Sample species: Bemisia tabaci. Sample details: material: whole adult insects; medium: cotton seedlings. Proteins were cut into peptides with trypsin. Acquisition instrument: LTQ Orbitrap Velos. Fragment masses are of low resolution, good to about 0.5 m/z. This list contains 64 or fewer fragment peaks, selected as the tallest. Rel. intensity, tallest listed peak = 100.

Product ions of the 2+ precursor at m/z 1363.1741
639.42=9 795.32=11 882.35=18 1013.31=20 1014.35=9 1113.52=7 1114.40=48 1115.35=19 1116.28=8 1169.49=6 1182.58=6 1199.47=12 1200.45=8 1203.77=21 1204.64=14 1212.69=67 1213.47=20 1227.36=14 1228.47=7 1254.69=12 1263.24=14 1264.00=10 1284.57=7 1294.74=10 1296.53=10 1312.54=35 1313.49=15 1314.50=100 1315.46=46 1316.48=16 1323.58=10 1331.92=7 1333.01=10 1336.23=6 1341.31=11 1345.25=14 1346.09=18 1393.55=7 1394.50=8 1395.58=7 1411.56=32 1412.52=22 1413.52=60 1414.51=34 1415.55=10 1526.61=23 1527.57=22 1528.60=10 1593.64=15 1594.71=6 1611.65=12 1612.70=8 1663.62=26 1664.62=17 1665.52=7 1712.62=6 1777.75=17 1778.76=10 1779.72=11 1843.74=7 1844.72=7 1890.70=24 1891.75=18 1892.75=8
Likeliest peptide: LSTPTYGDLNHLVSLTMSGVTTC[Methylthio]LR (confidence 99%)
Modified residues: methylthio (MMTS) blocking on C23
Chemical formula: C116H193N31O38S3
Monoisotopic mass: 2724.3285 Da
Mass error: +1.9 ppm
Intensity explained: 77%
Cleavages seen: 14 of 24
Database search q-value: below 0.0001
Protein match: Tubulin beta chain (BEMITA_LOCUS6627, A0A9P0AC40)
Location: 217-241
Neutral mass: 2724.334 Da
Residues whose order the peaks leave open: L1-S2, P4-T5, Y6-D8, G19-R25
Peak annotations: 795.32 = y7; 882.35 = y8; 1013.31 = y9; 1014.35 = y9+i; 1113.52 = y20²⁺; 1114.40 = y10; 1115.35 = y10+i; 1182.58 = b11-NH3; 1199.47 = b11; 1200.45 = b11+i; 1212.69 = y22²⁺; 1227.36 = y11; 1228.47 = y11+i; 1263.24 = y23²⁺; 1284.57 = a12; 1296.53 = y12-H2O; 1312.54 = b12; 1313.49 = b12+i; 1314.50 = y12; 1315.46 = y12+i; 1393.55 = b13-H2O; 1394.50 = b13-NH3; 1411.56 = b13; 1412.52 = b13+i; 1413.52 = y13; 1414.51 = y13+i; 1526.61 = y14; 1527.57 = y14+i; 1593.64 = b15-H2O; 1611.65 = b15; 1612.70 = b15+i; 1663.62 = y15; 1664.62 = y15+i; 1712.62 = b16; 1777.75 = y16; 1778.76 = y16+i; 1843.74 = b17; 1844.72 = b17+i; 1890.70 = y17; 1891.75 = y17+i